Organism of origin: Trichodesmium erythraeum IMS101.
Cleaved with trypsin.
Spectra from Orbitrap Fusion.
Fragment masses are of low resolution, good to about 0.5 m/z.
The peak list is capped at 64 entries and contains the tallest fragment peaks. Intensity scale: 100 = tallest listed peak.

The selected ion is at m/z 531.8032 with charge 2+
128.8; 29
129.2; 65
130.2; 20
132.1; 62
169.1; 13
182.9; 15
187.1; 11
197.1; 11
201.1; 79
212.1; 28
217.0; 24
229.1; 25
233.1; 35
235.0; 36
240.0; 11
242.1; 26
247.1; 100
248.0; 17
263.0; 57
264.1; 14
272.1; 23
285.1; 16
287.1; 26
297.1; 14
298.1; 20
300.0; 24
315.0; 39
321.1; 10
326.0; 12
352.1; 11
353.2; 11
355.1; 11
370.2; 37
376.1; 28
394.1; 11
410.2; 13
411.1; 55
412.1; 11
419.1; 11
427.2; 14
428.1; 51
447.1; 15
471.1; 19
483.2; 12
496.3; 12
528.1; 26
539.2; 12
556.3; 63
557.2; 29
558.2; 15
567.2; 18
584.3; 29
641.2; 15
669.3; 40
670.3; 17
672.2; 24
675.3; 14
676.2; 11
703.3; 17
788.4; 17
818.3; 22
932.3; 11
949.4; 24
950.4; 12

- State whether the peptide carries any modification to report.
  No modifications to list.

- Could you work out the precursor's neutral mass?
  A neutral mass of 1061.592 Da follows from (m/z − 1.00728) × 2.

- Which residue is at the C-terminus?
  L/I, leucine or isoleucine.

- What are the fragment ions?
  [(132.1, "y1"), (247.1, "y2"), (394.1, "y3"), (949.4, "y7"), (242.1, "b2"), (370.2, "b3"), (556.3, "b4"), (669.3, "b5"), (229.1, "y2-H2O"), (376.1, "y3-H2O"), (675.3, "y5-H2O"), (352.1, "b3-H2O"), (539.2, "b4-NH3"), (557.2, "b4 isotope"), (670.3, "b5 isotope"), (950.4, "y7 isotope")]

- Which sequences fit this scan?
  IKQWLFDI
ID confidence: high, 99%

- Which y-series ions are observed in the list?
  y1, y2, y3 and y7.

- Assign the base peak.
  Peak m/z 247.1 -> y2: the last 2 residues (DI), charge 1+.